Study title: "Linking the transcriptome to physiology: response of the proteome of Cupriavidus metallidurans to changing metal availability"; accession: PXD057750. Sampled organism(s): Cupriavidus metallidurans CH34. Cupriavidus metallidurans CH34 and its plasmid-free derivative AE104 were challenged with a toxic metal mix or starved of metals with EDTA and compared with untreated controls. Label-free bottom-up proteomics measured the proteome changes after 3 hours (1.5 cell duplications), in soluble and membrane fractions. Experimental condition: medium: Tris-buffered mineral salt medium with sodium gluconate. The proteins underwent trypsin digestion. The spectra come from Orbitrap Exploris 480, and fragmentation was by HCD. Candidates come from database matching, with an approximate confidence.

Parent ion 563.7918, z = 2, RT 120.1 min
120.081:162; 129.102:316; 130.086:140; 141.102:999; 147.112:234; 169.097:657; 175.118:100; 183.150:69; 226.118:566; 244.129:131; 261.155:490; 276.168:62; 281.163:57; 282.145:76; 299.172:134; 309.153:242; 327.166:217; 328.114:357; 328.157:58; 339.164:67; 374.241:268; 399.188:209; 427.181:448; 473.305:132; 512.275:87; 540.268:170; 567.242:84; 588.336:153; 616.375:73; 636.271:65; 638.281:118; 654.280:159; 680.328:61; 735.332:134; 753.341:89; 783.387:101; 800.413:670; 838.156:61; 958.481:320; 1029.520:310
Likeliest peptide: PAGTPDDVINK (99%)
Modifications: none; Monoisotopic mass: 1125.5666 Da; Error: +2.2 ppm; Matched intensity: 82%; Cleavages seen: 9 of 10; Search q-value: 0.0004; Measured neutral mass: 1125.569 Da; Order not fixed by the main ion series: P5-D6
Peak annotations:
  129.10 y1-H2O
  130.09 y1-NH3
  141.10 a2
  147.11 y1
  169.10 b2
  226.12 b3
  244.13 y2-NH3
  261.16 y2
  299.17 a4
  309.15 b4-H2O
  327.17 b4
  328.11 int. PDD
  374.24 y3
  427.18 int. PDDV
  473.31 y4
  540.27 int. PDDVI
  588.34 y5
  735.33 b8-H2O
  753.34 b8
  783.39 y7-NH3
  800.41 y7
  958.48 y9
  1029.52 y10